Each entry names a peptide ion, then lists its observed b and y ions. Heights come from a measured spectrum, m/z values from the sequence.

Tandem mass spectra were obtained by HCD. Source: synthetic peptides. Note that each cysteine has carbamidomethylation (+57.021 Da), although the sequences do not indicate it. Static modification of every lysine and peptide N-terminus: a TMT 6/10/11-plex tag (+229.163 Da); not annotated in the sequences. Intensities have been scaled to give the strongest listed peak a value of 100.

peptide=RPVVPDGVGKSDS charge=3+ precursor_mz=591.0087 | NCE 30
(291.700 2) <b3 2+>
(341.234 8) <b4 2+>
(386.271 2) <b1>
(389.760 2) <b5 2+>
(411.232 1) <y6 2+>
(439.743 1) <y7 2+>
(447.274 100) <b6 2+>
(475.785 6) <b7 2+>
(525.319 12) <b8 2+>
(545.783 15) <y9 2+>
(553.830 2) <b9 2+>
(665.367 1) <y4>
(681.461 7) <b4>
(722.388 14) <y5>
(732.459 2) <b10 2+>
(821.457 2) <y6>
(878.478 28) <y7>
(893.541 1) <b6>
(950.562 1) <b7>
(993.505 1) <y8>
(1090.558 5) <y9>

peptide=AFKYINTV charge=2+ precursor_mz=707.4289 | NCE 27
(219.134 5) <y2>
(301.207 21) <b1>
(333.177 4) <y3>
(448.276 9) <b2>
(484.802 23) <b4 2+>
(541.344 77) <b5 2+>
(598.366 90) <b6 2+>
(648.889 100) <b7 2+>
(805.534 6) <b3>
(966.582 7) <y6>
(968.597 6) <b4>
(1081.681 6) <b5>
(1113.651 11) <y7>
(1195.724 3) <b6>

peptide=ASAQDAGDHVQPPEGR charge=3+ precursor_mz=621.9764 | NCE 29
(232.140 20) <y2>
(278.148 3) <y5 2+>
(301.207 1) <b1>
(458.236 5) <y4>
(459.276 1) <b3>
(460.241 20) <y8 2+>
(517.754 3) <y9 2+>
(541.757 92) <b9 2+>
(546.265 5) <y10 2+>
(555.289 83) <y5>
(581.784 56) <y11 2+>
(587.335 3) <b4>
(591.291 57) <b10 2+>
(639.297 1) <y12 2+>
(655.320 100) <b11 2+>
(683.347 49) <y6>
(702.362 39) <b5>
(703.847 3) <b12 2+>
(773.399 2) <b6>
(782.416 26) <y7>
(816.894 20) <b14 2+>
(830.421 4) <b7>
(845.405 1) <b15 2+>
(919.474 4) <y8>
(945.448 31) <b8>
(1082.506 3) <b9>
(1091.523 1) <y10>
(1181.575 1) <b10>
(1309.633 3) <b11>